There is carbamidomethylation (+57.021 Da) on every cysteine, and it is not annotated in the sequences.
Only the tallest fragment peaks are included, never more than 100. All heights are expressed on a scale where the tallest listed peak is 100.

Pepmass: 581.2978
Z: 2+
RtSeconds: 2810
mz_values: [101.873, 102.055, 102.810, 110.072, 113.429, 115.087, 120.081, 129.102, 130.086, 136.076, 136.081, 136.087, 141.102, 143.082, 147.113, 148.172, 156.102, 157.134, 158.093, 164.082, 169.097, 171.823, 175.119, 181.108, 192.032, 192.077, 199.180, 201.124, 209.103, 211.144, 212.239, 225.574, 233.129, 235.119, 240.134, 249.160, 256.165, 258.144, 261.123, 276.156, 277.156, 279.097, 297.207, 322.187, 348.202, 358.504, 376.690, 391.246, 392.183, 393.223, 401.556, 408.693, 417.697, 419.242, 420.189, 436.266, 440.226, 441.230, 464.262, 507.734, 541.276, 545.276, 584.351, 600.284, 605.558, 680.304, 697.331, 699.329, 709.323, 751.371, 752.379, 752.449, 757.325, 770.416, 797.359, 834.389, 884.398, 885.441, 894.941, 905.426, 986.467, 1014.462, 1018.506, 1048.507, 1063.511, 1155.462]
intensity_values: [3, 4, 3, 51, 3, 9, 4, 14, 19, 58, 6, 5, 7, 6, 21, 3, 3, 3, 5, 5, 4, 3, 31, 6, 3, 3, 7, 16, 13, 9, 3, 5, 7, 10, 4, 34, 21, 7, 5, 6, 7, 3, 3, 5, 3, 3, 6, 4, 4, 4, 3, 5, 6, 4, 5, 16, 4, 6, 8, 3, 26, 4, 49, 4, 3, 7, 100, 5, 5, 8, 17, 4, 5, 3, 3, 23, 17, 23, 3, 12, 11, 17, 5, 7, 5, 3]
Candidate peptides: {"AALAHPYFDR at M+1": "90%"}
Mods: none
Precursor neutral mass: 1160.581 Da (M+1 peak)
Ion assignments:
imm H: 110.072
a2: 115.087
imm F: 120.081
imm Y: 136.076
b2: 143.082
y1-NH3: 158.093
y1: 175.119
AH-CO internal: 181.108
AH internal: 209.103
PY-CO internal: 233.129
HP internal: 235.119
b3: 256.165
PY internal: 261.123
LAH internal: 322.187
ALAH internal: 393.223
y6-H2O++: 408.693
y6++: 417.697
LAHP internal: 419.242
y3-NH3: 420.189
a5: 436.266
b5: 464.262
y9++: 545.276
y4: 600.284
y5-NH3: 680.304
y5: 697.331
y6: 834.389
y7: 905.426
b9: 986.467
y8: 1018.506
Probably mixed in: LYDADPQALR (2+), giving b2 277.156, b3 392.183, y5 584.351, y7 770.416, y8 885.441, y9 1048.507

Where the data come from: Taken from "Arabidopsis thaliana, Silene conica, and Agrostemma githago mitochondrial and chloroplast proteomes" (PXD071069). Percoll-gradient chloroplasts from rosette leaves; lysis with PreOmics iST buffer, S-trap trypsin digestion; nanoLC (EASY-nLC 1200, Aurora 25 cm C18, 160 min gradient) on Q Exactive HF, positive ESI, data-dependent top-12 MS/MS; label-free quantification. The sample: organism: Arabidopsis thaliana; strain: Col-0; material: purified chloroplasts from rosette leaves; time: about 9 weeks after sowing; medium: potting mix, short day (10 h light); extract: PreOmics iST lysis, S-trap tryptic digest. For digestion, trypsin was used. Note that the data were acquired on Q Exactive HF with HCD fragmentation.